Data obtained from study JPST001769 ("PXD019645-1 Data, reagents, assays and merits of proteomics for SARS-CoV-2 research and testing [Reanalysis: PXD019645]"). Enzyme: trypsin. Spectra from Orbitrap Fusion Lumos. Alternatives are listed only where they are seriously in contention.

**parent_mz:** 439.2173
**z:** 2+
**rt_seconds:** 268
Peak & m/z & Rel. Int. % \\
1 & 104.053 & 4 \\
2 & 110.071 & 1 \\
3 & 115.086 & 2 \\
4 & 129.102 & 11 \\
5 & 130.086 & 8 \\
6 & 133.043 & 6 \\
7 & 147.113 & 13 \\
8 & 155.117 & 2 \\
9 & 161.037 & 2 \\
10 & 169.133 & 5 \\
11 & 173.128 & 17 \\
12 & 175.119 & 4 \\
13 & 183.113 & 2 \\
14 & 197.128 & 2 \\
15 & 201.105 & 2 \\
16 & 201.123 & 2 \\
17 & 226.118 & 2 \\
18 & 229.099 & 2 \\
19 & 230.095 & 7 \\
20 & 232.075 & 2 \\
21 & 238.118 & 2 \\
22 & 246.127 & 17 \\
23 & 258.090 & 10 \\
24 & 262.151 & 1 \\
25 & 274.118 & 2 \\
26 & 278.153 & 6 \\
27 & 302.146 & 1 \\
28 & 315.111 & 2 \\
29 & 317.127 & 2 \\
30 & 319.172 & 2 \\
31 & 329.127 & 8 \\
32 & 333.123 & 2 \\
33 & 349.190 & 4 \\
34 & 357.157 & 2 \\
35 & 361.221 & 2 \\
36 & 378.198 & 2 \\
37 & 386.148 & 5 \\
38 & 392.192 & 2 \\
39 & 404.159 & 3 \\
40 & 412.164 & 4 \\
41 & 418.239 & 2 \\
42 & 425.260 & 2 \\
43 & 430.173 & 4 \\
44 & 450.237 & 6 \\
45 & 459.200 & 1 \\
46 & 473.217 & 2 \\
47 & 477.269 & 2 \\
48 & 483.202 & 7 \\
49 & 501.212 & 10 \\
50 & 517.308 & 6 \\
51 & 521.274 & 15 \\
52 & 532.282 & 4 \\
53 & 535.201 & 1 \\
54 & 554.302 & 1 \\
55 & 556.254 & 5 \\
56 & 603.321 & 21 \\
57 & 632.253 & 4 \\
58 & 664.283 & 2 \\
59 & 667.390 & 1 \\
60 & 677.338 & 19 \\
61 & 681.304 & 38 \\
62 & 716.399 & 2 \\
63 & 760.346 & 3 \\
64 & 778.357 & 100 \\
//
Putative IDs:
#1 VPC[Carbamidomethyl]ATAMK [high, 99%]
Mods: carbamidomethylation on C3
Elemental formula: C36H64N10O11S2
Monoisotopic mass: 876.4197 Da
Precursor mass error: +0.3 ppm
Backbone bonds with an ion: 7 of 7
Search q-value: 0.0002
Neutral mass: 876.420 Da
Order not fixed by the main ion series: none
Fragment matches: 147.11 (y1); 278.15 (y2); 349.19 (y3); 450.24 (y4); 521.27 (y5); 681.30 (y6); 778.36 (y7); 197.13 (b2); 357.16 (b3); 129.10 (y1-H2O); 130.09 (y1-NH3); 664.28 (y6-NH3); 760.35 (y7-H2O); 169.13 (a2); 230.10 (int. PC[Carbamidomethyl]-CO); 232.08 (int. C[Carbamidomethyl]A); 258.09 (int. PC[Carbamidomethyl]); 315.11 (int. C[Carbamidomethyl]AT-H2O); 329.13 (int. PC[Carbamidomethyl]A); 333.12 (int. C[Carbamidomethyl]AT); 404.16 (int. C[Carbamidomethyl]ATA); 430.17 (int. PC[Carbamidomethyl]AT); 501.21 (int. PC[Carbamidomethyl]ATA); 632.25 (int. PC[Carbamidomethyl]ATAM); 104.05 (M immonium); 133.04 (C(cam) immonium)